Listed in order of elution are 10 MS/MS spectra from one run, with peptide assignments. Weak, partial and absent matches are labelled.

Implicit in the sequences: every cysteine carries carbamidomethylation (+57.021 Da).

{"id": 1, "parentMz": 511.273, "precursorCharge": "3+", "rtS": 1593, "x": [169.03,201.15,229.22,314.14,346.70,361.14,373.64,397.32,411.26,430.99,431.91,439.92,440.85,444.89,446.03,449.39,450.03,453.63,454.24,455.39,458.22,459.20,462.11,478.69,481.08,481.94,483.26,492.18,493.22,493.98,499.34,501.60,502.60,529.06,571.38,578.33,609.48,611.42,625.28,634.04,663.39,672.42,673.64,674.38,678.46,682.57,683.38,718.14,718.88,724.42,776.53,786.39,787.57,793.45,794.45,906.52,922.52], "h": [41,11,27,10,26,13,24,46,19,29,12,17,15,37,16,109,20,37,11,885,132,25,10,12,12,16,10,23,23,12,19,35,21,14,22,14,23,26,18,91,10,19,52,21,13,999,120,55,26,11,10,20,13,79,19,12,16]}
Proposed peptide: PAPPFVHNTLPGRE
Confidence in the match: 0.99
Modifications: none
Bonds covered: 8 of 13
Taxon: Bacillus subtilis
Neutral mass: 1530.797 Da
Fragment matches:
ion	m/z
y4	458.22
y5 +L	571.38
y11(2+)	634.04
y12(2+) +P	682.57
y12(3+)	455.39
y13(2+) +A	718.14
b2 +PA	169.03
b6	609.48
b7(2+) +H	373.64
b8(2+) +N	430.99
y12-18(3+)	449.39
b5-18	492.18
y4 13C	459.20

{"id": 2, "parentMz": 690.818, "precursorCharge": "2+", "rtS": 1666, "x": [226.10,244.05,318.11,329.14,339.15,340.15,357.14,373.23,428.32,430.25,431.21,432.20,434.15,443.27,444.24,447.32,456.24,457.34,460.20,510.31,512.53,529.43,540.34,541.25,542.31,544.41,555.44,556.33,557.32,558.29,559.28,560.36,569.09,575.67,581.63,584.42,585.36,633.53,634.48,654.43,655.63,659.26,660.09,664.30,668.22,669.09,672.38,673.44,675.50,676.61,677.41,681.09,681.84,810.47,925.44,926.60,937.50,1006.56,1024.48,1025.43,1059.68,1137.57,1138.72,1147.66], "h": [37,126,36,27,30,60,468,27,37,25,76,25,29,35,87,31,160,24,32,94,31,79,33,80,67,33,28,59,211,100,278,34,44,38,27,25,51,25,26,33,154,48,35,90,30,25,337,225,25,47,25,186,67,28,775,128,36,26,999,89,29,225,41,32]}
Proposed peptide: NEIVN[Deamidated]DFNESAK
Confidence in the match: 0.98
Modifications: deamidation on N5
Bonds covered: 5 of 11
Taxon: Bacillus subtilis
Neutral mass: 1379.621 Da
Fragment matches:
ion	m/z
y4	434.15
y7 +DFN	810.47
y8 +N[Deamidated]	925.44
y9 +V	1024.48
y10 +I	1137.57
b2 +NE	244.05
b3 +I	357.14
b4 +V	456.24
b2-18	226.10
b3-18	339.15
b3-17	340.15
b6-18	668.22
a3	329.14
a4	428.32
parent-18(2+)	681.84
b4 13C	457.34
y8 13C	926.60
y9 13C	1025.43
y10 13C	1138.72

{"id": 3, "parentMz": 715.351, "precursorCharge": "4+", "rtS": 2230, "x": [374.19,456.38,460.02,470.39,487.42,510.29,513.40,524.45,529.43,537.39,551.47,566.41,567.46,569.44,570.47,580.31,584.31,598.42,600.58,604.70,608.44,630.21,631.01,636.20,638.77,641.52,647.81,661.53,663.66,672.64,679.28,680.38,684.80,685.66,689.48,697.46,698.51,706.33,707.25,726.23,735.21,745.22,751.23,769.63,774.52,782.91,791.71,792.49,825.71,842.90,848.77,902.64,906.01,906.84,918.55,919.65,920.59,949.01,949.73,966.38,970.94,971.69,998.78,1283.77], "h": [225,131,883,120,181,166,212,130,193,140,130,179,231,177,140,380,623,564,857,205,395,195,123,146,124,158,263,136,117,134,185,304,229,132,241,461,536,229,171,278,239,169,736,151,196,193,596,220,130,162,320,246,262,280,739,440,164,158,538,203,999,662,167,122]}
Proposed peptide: RIETGMIHVNDTTINDEPNVAFGGEK isolated at M+1
Confidence in the match: 0.45
Also possible: RIETGMIHVN[Deamidated]DTTINDEPNVAFGGEK [0.15]; R[Deamidated]IETGMIHVNDTTINDEPNVAFGGEK [0.05]
Neutral mass: 2857.375 Da (M+1 peak)
Fragment matches for the first candidate:
ion	m/z
y5	537.39
y6 +A	608.44
y9 +PNV	918.55
y9(2+)	460.02
y10(2+) +E	524.45
y12(2+) +ND	638.77
b13(2+)	735.21
b14(2+) +I	791.71
b15(2+) +N	848.77
b16(2+) +D	906.01
b17(2+) +E	970.94
y9 13C	919.65

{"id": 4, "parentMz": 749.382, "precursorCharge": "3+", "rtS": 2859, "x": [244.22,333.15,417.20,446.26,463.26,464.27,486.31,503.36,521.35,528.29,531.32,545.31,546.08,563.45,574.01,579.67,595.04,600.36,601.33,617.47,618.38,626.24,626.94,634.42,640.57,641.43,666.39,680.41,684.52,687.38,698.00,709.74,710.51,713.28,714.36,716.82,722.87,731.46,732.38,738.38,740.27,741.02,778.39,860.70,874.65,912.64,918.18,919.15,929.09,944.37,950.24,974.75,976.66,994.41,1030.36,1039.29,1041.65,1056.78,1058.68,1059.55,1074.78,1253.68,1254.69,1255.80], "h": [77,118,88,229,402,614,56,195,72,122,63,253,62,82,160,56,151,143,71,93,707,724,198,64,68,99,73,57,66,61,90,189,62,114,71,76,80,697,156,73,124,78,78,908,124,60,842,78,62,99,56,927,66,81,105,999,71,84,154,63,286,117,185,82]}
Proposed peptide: LPRPVGADLGLVNDYFEGGQ[Deamidated]K
Confidence in the match: 0.80
Neutral mass: 2245.124 Da
Fragment matches:
ion	m/z
y3 +GQ[Deamidated]K	333.15
y6 +FEG	666.39
y8 +DY	944.37
b4	464.27
b5 +V	563.45
b10	976.66
b12(2+) +LV	595.04
b14(2+) +ND	709.74
b17(2+) +YFE	929.09
y11-18(2+)	626.94
b4-18	446.26
b11(2+) or b5-18	545.31

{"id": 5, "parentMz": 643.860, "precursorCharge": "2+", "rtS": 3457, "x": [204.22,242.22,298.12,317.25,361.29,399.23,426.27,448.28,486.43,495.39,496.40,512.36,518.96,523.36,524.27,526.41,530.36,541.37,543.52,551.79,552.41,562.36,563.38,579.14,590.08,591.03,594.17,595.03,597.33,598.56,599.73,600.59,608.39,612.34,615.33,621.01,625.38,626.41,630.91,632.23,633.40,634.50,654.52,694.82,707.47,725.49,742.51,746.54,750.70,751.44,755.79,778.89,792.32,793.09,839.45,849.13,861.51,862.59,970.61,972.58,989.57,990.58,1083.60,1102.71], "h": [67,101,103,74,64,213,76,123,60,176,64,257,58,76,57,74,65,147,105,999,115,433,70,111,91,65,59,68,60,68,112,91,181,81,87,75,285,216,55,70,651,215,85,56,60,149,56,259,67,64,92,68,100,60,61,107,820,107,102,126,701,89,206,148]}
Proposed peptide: no peptide assigned
Neutral mass: 1285.705 Da

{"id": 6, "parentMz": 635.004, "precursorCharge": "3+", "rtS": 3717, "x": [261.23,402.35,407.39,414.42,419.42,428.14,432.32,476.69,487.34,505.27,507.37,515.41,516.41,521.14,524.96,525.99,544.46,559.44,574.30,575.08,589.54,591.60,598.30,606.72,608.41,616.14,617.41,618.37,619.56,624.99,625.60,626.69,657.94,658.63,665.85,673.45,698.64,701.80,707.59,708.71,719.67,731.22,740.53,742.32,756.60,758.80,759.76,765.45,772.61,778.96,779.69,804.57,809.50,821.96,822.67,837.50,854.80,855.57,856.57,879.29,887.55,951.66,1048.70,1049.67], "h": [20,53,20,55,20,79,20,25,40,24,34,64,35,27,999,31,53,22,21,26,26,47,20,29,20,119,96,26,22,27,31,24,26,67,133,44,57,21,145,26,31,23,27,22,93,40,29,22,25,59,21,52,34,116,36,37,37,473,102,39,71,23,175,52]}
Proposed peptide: ELRDQ[Deamidated]LVPFMEGLLNK
Confidence in the match: 0.75
Also possible: ELR[Deamidated]DQLVPFMEGLLNK [0.10]
The fragments leave the site open.
Neutral mass: 1901.990 Da
Fragment matches for the first candidate:
ion	m/z
y2 +NK	261.23
y4 +LL	487.34
y5 +G	544.46
y6 +E	673.45
y7 +M	804.57
y8 +F	951.66
y9 +P	1048.70
y9(2+)	524.96
y15(2+)	887.55
b7	855.57
b10(2+) +PFM	616.14
b13(2+) +EGL	765.45
b13-18(2+) or b6	756.60
b14(2+) or y14-18(2+)	821.96
b7 13C	856.57
y9 13C	1049.67

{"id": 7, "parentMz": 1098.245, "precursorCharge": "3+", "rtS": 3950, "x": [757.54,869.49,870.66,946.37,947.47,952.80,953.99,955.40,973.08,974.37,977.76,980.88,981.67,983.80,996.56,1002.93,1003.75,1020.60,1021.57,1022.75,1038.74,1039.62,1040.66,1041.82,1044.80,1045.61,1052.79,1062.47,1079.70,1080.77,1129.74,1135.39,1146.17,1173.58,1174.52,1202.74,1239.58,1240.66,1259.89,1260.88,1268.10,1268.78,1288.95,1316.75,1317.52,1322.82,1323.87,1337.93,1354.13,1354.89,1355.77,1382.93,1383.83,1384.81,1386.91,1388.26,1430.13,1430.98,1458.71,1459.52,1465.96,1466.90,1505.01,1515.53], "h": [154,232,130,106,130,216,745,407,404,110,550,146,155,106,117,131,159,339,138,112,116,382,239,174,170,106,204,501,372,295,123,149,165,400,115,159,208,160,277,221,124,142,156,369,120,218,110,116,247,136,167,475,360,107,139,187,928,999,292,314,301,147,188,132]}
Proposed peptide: KLPQVDAPDFDQ[Deamidated]ILSQLPTADQ[Deamidated]LPDIATIK
Confidence in the match: 0.20
Also possible: KLPQVDAPDFDQ[Deamidated]ILSQLPTADQLPDIATIK isolated at M+1 [0.20]; KLPQ[Deamidated]VDAPDFDQILSQLPTADQ[Deamidated]LPDIATIK [0.15]; KLPQVDAPDFDQILSQ[Deamidated]LPTADQ[Deamidated]LPDIATIK [0.10]
Neutral mass: 3291.713 Da
Fragment matches for the first candidate:
ion	m/z
y7	757.54
b17(2+)	955.40

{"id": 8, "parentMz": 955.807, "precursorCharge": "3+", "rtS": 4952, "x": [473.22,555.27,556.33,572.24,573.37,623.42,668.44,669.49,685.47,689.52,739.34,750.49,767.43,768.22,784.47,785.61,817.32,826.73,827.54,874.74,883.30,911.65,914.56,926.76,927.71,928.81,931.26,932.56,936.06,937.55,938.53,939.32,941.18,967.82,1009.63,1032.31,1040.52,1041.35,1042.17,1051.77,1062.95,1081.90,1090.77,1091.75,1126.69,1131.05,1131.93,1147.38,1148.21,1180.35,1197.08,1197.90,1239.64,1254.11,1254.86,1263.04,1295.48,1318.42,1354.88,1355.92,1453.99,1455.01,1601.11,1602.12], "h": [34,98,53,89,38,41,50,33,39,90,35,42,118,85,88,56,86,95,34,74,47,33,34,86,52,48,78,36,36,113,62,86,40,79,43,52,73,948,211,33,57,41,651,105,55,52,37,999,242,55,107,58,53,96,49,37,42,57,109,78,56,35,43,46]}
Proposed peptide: NDENVLVFGEDVGVN[Deamidated]GGVFRATEGLQ[Deamidated]K
Confidence in the match: 0.40
Also possible: NDENVLVFGEDVGVN[Deamidated]GGVFRATEGLQK isolated at M+1 [0.20]
Neutral mass: 2864.399 Da
Fragment matches for the first candidate:
ion	m/z
y14(2+)	739.34
y16(2+) +VG	817.32
y18(2+) +ED	939.32
y20(2+) +FG	1041.35
y21(2+) +V	1090.77
y22(2+) +L	1147.38
y23(2+) +V	1197.08
y24(2+) +N	1254.11
b4	473.22
b5 +V	572.24
b6 +L	685.47
b7 +V	784.47
b5-17	555.27
b7-17	767.43
b5 13C	573.37
b7 13C	785.61

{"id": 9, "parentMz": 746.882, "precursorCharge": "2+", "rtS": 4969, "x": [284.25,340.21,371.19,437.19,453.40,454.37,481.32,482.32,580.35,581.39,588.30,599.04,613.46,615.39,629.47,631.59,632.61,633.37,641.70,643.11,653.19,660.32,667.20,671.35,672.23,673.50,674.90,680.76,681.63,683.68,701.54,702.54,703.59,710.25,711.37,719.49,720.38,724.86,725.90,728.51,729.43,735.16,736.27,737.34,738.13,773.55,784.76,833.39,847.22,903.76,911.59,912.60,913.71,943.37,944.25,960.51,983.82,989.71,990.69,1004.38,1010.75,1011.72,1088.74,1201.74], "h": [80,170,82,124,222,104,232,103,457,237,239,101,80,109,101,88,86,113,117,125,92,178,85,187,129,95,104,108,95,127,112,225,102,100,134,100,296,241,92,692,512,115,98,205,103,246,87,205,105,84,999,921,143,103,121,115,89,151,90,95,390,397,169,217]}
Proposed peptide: DAVFNIISEVITGD
Confidence in the match: 0.70
Neutral mass: 1491.749 Da
Fragment matches:
ion	m/z
y6	633.37
y7 +S	720.38
y8 +I	833.39
b6	660.32
b7 +I	773.55
b9 +SE	989.71
b10 +V	1088.74
b11 +I	1201.74
y6-18	615.39
b9 13C	990.69

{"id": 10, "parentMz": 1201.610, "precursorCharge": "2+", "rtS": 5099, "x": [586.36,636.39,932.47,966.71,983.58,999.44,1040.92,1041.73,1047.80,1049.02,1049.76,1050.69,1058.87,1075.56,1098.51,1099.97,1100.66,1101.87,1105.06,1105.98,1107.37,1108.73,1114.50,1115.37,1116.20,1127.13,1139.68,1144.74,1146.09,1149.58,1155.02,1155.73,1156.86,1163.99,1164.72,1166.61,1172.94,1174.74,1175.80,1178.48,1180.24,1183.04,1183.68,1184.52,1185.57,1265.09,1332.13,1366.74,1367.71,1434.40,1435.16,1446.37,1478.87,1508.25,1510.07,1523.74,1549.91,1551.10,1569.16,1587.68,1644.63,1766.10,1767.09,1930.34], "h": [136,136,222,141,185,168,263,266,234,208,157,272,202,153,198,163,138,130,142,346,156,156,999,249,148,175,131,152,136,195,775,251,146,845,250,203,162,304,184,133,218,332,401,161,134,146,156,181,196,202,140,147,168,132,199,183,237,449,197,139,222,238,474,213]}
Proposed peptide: not identified
Neutral mass: 2401.205 Da

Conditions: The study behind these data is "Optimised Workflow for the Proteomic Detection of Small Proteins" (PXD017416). The sample is from Bacillus subtilis subsp. subtilis str. 168. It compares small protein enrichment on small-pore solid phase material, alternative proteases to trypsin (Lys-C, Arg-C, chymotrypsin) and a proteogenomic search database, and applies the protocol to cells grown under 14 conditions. Conditions of this sample: strain: 168 trp+; material: cells (intracellular proteins); extract: Lys-C digest; method: LTQ Orbitrap Elite, CID. The proteins were cleaved with trypsin. Fragmentation by CID. Fragment tolerance: 0.5 m/z.